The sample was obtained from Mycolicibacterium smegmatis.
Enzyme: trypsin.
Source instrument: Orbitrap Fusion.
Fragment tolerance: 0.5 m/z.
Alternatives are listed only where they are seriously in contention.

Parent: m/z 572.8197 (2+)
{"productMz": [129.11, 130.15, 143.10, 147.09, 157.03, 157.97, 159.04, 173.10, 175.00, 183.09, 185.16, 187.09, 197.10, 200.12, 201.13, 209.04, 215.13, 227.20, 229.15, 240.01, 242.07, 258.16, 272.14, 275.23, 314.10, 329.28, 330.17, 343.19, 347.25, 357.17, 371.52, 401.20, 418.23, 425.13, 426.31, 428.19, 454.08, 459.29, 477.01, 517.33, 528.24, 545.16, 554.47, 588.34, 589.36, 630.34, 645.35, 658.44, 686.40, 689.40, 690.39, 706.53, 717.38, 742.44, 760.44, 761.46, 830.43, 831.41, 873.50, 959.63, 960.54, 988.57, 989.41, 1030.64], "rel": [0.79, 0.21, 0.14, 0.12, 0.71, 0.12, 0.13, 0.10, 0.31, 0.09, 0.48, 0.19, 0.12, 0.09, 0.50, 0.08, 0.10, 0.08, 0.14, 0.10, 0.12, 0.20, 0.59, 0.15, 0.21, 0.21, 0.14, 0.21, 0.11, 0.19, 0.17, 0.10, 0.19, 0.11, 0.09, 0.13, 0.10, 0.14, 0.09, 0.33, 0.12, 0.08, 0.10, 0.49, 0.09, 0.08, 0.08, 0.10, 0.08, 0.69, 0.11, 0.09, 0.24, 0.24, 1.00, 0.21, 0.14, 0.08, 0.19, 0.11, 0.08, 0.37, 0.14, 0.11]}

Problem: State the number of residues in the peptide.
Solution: The peptide is 12 residues long.

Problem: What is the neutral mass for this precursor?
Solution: The value is 1143.625 Da, the product of (m/z − 1.00728) and 2.

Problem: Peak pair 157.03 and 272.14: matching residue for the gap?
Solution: With a residue mass of 115.03, aspartate (D) matches the gap of 115.11.

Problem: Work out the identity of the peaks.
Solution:
a2 129.11
b2 157.03
y1 175.00
y2-NH3 229.15
b3 272.14
y3 347.25
a4 357.17
y4-NH3 401.20
y4 418.23
a5 or y9-H2O²⁺ 428.19
y5 517.33
y6 588.34
y6 isotope 589.36
y7 689.40
y7 isotope 690.39
y8-H2O 742.44
y8 760.44
y8 isotope 761.46
y9 873.50
y10 988.57
y10 isotope 989.41

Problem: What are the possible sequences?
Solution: {"GVDIATAVATAR": "very high, 99%"}

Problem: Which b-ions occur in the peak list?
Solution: b2 and b3.

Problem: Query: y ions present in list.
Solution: y1, y3, y4, y5, y6, y7, y8, y9 and y10.

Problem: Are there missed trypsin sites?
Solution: Zero.

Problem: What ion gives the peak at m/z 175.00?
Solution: The peak at m/z 175.00 is y1: the last residue (R), charge 1+.